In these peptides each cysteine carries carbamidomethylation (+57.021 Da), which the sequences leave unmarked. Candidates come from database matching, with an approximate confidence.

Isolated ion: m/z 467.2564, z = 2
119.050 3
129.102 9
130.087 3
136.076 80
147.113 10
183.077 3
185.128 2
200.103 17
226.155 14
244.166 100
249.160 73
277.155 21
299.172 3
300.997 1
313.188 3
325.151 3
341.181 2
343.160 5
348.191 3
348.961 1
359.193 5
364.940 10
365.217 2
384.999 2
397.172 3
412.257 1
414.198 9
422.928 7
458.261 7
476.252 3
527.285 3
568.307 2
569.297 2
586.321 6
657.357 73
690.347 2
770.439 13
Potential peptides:
1. YLAQVDPK | near certain
Elemental formula: C43H68N10O13
Mass error: +1.6 ppm
Matched intensity: 92%
Taxon: Homo sapiens
Explained peaks: 129.102 [y1-H2O], 130.087 [y1-NH3], 136.076 [imm Y], 147.113 [y1], 185.128 [int LA], 200.103 [int AQ], 226.155 [y2-H2O], 244.166 [y2], 249.160 [a2], 277.155 [b2], 299.172 [int AQV], 313.188 [int LAQ], 341.181 [y3-H2O], 343.160 [int QVD], 348.191 [b3], 359.193 [y3], 412.257 [int LAQV], 414.198 [int AQVD], 458.261 [y4], 476.252 [b4], 568.307 [y5-H2O], 569.297 [y5-NH3], 586.321 [y5], 657.357 [y6], 690.347 [b6], 770.439 [y7]

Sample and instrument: The biological material was derived from Homo sapiens. Dissociation method: HCD.